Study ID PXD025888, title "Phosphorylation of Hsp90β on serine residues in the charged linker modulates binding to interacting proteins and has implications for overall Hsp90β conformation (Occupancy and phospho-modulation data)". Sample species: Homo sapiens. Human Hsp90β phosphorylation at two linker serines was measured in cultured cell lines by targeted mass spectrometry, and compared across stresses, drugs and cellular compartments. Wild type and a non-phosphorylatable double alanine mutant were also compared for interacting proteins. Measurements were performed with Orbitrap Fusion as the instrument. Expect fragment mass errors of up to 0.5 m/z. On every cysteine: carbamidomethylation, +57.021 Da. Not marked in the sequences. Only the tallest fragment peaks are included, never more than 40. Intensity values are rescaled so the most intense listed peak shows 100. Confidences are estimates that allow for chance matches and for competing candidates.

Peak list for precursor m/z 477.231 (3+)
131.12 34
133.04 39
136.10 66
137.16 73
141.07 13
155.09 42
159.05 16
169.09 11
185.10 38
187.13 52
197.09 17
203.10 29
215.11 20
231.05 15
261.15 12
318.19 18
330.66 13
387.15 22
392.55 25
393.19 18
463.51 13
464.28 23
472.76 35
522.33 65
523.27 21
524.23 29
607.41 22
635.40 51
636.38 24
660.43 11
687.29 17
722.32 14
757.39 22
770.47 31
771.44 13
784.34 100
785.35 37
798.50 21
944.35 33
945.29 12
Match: GTLTLCPYHSDR[Label:13C(6)15N(4)]
Posterior probability: 0.99
Modifications: a heavy SILAC label on R12
Calculated monoisotopic mass: 1428.6695 Da
Explained intensity: 51%
Cleavages seen: 8 of 11
Annotation: 131.12 is a2, 136.10 is imm Y, 141.07 is b2-H2O, 159.05 is b2, 185.10 is y1, 187.13 is b4++, 387.15 is y3, 392.55 is y6++, 472.76 is y7++, 522.33 is b9++, 524.23 is y4, 687.29 is y5, 784.34 is y6, 785.35 is y6 iso1, 944.35 is y7, 945.29 is y7 iso1